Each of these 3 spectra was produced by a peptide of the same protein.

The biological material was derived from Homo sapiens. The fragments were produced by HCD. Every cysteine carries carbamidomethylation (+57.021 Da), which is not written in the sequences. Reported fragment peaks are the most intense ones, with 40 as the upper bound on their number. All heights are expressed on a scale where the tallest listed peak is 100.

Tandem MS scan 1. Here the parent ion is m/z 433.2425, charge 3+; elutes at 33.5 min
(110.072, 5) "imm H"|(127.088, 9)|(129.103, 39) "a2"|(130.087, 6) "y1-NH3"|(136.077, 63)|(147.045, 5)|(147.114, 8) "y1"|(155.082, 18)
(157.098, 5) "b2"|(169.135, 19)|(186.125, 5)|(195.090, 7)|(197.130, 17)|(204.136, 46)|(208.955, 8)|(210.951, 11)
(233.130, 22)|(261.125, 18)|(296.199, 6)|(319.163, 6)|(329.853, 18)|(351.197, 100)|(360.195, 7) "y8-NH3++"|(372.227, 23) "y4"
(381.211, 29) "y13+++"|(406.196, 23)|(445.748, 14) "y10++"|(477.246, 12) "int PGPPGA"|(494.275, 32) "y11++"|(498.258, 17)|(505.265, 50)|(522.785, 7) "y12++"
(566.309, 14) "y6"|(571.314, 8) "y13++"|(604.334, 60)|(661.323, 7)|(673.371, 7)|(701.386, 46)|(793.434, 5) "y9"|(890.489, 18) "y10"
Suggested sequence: GVPGPPGAVGHPGAK
Chance of being right: 98%
Runners-up: none in contention

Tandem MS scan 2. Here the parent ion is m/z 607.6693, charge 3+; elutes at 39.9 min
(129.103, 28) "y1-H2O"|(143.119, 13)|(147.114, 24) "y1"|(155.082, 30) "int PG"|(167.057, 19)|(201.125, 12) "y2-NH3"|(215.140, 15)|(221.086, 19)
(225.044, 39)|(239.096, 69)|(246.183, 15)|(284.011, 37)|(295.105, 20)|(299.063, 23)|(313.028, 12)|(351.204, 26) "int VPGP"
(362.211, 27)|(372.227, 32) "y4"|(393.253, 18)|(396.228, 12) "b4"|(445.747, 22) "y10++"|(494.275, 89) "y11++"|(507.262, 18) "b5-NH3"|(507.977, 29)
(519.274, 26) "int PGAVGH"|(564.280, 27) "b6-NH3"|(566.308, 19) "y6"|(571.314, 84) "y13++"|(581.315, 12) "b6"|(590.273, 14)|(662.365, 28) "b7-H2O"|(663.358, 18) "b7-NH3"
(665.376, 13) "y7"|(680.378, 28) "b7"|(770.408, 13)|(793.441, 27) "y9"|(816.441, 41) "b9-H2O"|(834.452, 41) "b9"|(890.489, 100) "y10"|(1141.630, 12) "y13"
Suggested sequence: QPGLQGVPGPPGAVGHPGAK
Chance of being right: 99%
Runners-up: none in contention

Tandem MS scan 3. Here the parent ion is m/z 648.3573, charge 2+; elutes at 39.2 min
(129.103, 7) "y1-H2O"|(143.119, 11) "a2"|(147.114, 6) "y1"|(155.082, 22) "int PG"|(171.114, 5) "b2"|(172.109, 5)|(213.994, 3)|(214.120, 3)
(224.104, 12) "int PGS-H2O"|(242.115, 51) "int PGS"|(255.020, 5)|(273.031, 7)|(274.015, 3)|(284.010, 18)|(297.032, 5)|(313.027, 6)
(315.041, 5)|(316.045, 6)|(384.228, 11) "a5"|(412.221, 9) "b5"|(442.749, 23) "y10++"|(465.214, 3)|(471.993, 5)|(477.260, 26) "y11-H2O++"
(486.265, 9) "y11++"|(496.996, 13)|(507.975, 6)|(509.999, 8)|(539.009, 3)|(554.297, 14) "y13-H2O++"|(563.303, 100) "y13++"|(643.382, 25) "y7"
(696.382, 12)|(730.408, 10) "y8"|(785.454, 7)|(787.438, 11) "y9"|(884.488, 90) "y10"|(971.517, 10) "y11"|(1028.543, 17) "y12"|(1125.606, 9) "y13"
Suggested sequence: GLPGSPGSPGATGLK
Chance of being right: 99%
Runners-up: none in contention

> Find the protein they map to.
Macrophage receptor MARCO (MARCO, Q9UEW3).

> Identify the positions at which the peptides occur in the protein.
QPGLQGVPGPPGAVGHPGAK (302-321), GVPGPPGAVGHPGAK (307-321), GLPGSPGSPGATGLK (334-348).

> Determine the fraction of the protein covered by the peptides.
The coverage comes to 35 of 520 residues, or 7%.